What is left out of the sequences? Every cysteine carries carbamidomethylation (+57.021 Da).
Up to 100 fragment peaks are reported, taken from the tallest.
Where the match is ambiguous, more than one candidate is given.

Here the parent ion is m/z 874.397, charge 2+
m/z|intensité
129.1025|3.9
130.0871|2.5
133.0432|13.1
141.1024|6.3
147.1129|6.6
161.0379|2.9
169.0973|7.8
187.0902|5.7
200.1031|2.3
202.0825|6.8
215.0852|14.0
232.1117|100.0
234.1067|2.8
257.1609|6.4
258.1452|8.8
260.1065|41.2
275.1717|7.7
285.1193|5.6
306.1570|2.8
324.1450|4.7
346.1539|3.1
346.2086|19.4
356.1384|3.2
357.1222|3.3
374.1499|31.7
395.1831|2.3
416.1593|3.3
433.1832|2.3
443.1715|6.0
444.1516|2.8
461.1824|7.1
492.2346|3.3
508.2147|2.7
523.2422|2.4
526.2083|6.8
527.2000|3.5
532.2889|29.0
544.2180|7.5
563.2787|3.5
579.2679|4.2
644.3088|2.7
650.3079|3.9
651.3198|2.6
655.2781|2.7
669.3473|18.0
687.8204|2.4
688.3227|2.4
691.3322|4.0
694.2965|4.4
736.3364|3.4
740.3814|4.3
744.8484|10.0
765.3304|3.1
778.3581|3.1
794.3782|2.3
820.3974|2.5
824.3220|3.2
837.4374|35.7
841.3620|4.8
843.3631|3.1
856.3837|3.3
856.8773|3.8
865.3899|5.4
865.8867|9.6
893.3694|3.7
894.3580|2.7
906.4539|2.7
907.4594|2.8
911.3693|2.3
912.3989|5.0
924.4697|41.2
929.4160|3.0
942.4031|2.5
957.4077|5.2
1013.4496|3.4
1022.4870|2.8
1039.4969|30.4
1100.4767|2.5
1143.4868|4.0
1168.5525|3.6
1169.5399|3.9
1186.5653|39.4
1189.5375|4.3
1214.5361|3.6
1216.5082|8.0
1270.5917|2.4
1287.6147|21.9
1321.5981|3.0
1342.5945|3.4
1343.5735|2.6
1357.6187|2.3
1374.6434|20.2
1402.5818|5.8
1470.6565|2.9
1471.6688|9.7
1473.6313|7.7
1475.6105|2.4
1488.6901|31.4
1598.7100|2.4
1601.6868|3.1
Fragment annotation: 129.1025 = y1-H2O, 130.0871 = y1-NH3, 133.0432 = a1, 141.1024 = int PA-CO, 147.1129 = y1, 169.0973 = int PA, 200.1031 = int AQ, 202.0825 = int NS, 232.1117 = a2, 257.1609 = y2-H2O, 258.1452 = y2-NH3, 260.1065 = b2, 275.1717 = y2, 306.1570 = int PAH, 324.1450 = int HW, 346.1539 = a3, 346.2086 = y3, 356.1384 = b3-H2O, 357.1222 = b3-NH3, 374.1499 = b3, 395.1831 = int AHW, 443.1715 = b4-H2O, 444.1516 = b4-NH3, 461.1824 = b4, 492.2346 = int PAHW, 523.2422 = int HWAQ, 532.2889 = y4, 544.2180 = b5-H2O, 644.3088 = y11^2, 669.3473 = y5, 687.8204 = y12^2, 688.3227 = y12^2 isotope, 691.3322 = int PAHWAQ, 736.3364 = y13-NH3^2, 740.3814 = y6, 744.8484 = y13^2, 794.3782 = y14^2, 824.3220 = b7, 837.4374 = y7, 865.3899 = p-H2O^2, 865.8867 = p-NH3^2, 906.4539 = y8-H2O, 907.4594 = y8-H2O isotope, 924.4697 = y8, 1039.4969 = y9, 1168.5525 = y10-H2O, 1169.5399 = y10-NH3, 1186.5653 = y10, 1216.5082 = b11, 1270.5917 = y11-NH3, 1287.6147 = y11, 1357.6187 = y12-NH3, 1374.6434 = y12, 1402.5818 = b12, 1471.6688 = y13-NH3, 1473.6313 = b13, 1488.6901 = y13, 1601.6868 = b14
Match: CVNSTFDSPAHWAQK, probability 0.99
Matched intensity: 81%; Cleavages seen: 14 of 14; Protein: Epidermal growth factor receptor (EGFR, P00533); Location: 1146-1160; Species: Homo sapiens; Measured neutral mass: 1746.779 Da; Order taken from the database: none

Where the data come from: organism=Homo sapiens. Fragmentation by HCD.